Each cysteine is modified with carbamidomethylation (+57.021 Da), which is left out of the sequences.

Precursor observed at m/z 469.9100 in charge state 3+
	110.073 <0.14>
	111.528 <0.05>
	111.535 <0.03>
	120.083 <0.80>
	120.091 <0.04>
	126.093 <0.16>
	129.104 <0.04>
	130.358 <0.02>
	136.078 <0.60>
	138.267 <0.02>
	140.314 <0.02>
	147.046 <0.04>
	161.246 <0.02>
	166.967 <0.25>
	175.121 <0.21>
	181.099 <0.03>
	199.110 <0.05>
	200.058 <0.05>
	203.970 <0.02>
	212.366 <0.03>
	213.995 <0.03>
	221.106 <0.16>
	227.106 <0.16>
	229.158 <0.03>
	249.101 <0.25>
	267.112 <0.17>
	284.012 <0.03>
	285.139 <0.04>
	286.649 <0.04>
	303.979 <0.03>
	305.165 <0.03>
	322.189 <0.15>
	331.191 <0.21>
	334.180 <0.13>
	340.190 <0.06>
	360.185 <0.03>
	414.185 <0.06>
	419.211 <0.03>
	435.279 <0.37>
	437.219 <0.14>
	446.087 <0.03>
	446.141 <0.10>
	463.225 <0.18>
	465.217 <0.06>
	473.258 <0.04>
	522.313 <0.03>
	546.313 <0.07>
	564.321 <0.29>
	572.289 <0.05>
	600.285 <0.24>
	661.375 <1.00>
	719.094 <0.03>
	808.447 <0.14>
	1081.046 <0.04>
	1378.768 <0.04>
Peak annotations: 175.121 [y1 +R]; 322.189 [y2 +F]; 435.279 [y3 +I]; 564.321 [y4 +E]; 661.375 [y5 +P]; 331.191 [y5(2+)]; 808.447 [y6 +F]; 473.258 [y7(2+) +H]; 334.180 [b2 +(+42.01)-YK]; 463.225 [b3 +E]; 600.285 [b4 +H]; 305.165 [y2-17]; 546.313 [y4-18]; 572.289 [a4]; 199.110 [PE-28 internal]; 227.106 [PE internal]; 249.101 [EH-18 internal]; 267.112 [EH internal]; 285.139 [HF internal]; 340.190 [PEI internal]; 414.185 [EHF internal]; 110.073 [Imm-H]; 120.083 [Imm-F]; 136.078 [Imm-Y]
Rank 1: (+42.01)-YKEHFPEIFR
Match confidence: 99%
Molecular formula: C68H94N16O17
Calculated mass: 1406.6983 Da
Precursor mass error: +7.0 ppm
Matched intensity: 76%
Cleavages seen: 8 of 9
From protein: Melanoma-associated antigen B4 (MAGEB4, O15481)
Protein positions: 143-152

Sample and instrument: The sample derives from Homo sapiens. The digesting enzyme was trypsin. The technique used to fragment the peptides was HCD.